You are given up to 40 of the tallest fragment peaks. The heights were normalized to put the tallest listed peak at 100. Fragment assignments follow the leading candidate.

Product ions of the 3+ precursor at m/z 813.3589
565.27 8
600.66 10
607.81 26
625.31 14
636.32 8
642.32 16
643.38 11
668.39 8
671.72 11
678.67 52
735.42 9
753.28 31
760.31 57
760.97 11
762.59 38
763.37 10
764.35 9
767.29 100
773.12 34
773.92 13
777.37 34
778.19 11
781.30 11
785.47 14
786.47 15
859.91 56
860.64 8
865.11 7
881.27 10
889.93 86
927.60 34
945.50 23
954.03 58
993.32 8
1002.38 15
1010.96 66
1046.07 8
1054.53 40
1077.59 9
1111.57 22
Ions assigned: 565.27 y4, 607.81 y10++, 636.32 y16+++, 642.32 b6-H2O, 678.67 y12++, 760.31 y13++, 777.37 y6, 778.19 y6 13C, 889.93 y15++, 954.03 y16++, 1010.96 y17++, 1054.53 y18++, 1077.59 y9, 1111.57 y19++
Best candidate: ESNSNQC[Carbamidomethyl]VYAAHNSVVIDEC[Propionamide]K - 0.70

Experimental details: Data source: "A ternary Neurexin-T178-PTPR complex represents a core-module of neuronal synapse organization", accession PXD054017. Organisms in this study: Mus musculus and Rattus norvegicus. Experimental condition: material: brain membrane fraction; treatment: affinity purification with anti-NRX3; method: Orbitrap Elite, CID top10. Digestion of the proteins employed trypsin. Fragmentation by CID. Expect fragment mass errors of up to 0.5 m/z.